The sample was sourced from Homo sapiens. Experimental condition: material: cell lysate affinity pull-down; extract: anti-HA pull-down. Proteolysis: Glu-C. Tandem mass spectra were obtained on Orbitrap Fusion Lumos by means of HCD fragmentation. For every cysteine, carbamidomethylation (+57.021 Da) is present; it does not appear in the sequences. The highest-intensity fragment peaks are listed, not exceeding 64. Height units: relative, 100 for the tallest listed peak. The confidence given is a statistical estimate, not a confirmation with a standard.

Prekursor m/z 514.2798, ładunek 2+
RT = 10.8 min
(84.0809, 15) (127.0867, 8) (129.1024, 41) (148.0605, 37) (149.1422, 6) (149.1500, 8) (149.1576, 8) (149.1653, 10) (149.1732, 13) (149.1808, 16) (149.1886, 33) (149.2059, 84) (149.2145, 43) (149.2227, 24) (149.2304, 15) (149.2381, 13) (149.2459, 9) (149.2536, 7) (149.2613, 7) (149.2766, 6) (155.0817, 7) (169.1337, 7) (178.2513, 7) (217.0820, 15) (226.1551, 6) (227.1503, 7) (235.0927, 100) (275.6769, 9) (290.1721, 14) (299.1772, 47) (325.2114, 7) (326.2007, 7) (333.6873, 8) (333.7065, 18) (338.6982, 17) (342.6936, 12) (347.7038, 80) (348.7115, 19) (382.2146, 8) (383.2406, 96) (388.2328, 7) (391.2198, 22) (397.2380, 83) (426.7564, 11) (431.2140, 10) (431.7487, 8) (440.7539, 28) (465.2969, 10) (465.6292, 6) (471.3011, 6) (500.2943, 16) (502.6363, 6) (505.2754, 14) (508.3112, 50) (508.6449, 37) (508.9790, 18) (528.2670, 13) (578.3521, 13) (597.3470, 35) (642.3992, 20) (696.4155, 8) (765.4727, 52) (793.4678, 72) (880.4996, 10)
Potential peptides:
#1 RKASGPPVSE (0.98)
Share of listed intensity explained: 47%
Backbone bonds with an ion: 5 of 9
Cleavage: one end was not made by the enzyme
Assigned peaks: 84.08 [Imm-K-NH3] | 127.09 [int(GP-CO)] | 148.06 [y1] | 155.08 [int(GP)] | 217.08 [y2-H2O] | 235.09 [y2] | 290.17 [b6-H2O 2+] | 299.18 [b6 2+] | 338.70 [b7-H2O 2+] | 347.70 [b7 2+] | 388.23 [b8-H2O 2+] | 397.24 [b8 2+] | 431.21 [y4] | 431.75 [b9-H2O 2+] | 440.75 [b9 2+] | 500.29 [b5] | 505.28 [precursor-H2O 2+] | 528.27 [y5] | 597.35 [b6] | 765.47 [a8] | 793.47 [b8] | 880.50 [b9]